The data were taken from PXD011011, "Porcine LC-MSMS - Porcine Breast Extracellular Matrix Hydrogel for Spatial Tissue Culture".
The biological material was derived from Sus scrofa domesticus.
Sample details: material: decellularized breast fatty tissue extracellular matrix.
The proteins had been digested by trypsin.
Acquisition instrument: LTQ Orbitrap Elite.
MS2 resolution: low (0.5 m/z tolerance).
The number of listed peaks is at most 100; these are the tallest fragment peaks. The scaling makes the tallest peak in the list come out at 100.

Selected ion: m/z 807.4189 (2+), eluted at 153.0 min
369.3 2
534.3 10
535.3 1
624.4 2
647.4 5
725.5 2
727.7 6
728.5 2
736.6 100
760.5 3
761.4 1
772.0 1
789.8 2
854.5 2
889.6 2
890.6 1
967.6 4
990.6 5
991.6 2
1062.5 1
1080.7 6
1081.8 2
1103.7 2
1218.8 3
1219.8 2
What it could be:
1. AAPGVDLTELLNNMR (confidence 99%)
Chemical formula: C68H116N20O23S
Termini: one end was not made by the enzyme
Residues the ladder does not order: P3-V5, N12-R15
Fragment assignments: 534.3 y4 | 535.3 y4 isotope | 624.4 b7 | 647.4 y5 | 725.5 b8 | 736.6 y13++ | 760.5 y6 | 761.4 y6 isotope | 854.5 b9 | 889.6 y7 | 890.6 y7 isotope | 967.6 b10 | 990.6 y8 | 991.6 y8 isotope | 1080.7 b11 | 1081.8 b11 isotope | 1103.7 y9 | 1218.8 y10 | 1219.8 y10 isotope